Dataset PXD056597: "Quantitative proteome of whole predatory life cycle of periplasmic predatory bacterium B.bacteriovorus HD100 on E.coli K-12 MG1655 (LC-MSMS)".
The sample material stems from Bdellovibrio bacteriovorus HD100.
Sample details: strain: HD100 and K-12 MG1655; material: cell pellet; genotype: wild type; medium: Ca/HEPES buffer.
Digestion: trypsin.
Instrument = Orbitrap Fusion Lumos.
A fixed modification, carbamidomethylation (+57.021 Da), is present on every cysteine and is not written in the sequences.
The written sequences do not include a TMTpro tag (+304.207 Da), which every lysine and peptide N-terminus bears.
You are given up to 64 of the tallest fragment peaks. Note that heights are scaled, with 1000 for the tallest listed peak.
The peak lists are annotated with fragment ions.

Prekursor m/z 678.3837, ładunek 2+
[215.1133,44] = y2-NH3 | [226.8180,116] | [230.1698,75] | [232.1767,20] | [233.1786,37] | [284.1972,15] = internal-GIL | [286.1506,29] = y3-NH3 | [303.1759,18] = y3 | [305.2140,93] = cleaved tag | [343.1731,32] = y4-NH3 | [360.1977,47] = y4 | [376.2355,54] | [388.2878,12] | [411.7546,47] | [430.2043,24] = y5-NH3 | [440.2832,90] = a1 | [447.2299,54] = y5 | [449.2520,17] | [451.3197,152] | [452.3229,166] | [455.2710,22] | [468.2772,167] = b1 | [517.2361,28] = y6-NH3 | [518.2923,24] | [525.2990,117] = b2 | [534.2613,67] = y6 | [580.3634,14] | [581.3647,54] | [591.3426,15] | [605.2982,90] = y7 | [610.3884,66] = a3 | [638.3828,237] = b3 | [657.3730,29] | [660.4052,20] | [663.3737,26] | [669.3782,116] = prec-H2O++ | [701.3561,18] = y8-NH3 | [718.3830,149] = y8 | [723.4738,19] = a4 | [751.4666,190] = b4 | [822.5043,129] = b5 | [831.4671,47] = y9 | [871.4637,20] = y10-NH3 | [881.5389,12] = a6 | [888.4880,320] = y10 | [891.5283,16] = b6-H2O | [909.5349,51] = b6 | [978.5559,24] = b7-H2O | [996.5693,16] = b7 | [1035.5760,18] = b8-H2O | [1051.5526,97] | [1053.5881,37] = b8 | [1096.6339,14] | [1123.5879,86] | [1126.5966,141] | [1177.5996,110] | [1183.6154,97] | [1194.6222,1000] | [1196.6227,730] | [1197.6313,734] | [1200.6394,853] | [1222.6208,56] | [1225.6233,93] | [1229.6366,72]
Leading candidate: YGILASSGAGR, very high, 99%
Modifications: only the fixed ones | Chemical formula: C53[13C]7H99N15[15N]2O18 | Precursor error: -0.1 ppm | Backbone bonds with an ion: 8 of 10